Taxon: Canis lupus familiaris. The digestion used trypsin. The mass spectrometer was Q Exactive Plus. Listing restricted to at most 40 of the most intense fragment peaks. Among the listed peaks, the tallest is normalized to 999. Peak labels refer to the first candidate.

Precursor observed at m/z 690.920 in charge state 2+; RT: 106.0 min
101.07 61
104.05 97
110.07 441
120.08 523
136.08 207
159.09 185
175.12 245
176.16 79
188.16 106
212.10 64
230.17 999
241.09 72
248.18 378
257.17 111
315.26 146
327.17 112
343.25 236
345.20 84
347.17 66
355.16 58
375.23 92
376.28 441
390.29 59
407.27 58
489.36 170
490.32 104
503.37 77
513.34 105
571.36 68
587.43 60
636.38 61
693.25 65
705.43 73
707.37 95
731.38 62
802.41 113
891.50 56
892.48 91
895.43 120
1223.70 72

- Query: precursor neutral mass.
  Neutral mass: 1379.825 Da; formula: (m/z − 1.00728) × 2.

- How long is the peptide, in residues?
  7 residues.

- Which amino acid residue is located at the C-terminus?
  K, that is, lysine.

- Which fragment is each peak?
  376.28 is y1 | 489.36 is y2 | 705.43 is y4 | 343.25 is b1 | 490.32 is b2 | 892.48 is b5 | 315.26 is a1 | 120.08 is F immonium | 159.09 is W immonium | 230.17 is cleaved tag

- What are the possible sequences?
  (tmt)-LFWTDLK(tmt)
How sure: confident

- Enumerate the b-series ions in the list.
  b1, b2 and b5.

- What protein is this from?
  Transferrin receptor protein 1 (TFRC, Q9GLD3), residues 131 to 137; the same sequence is also encoded elsewhere (other genes: 3).

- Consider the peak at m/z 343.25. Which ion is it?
  m/z 343.25, ion b1, the first residue (L), charge 1+.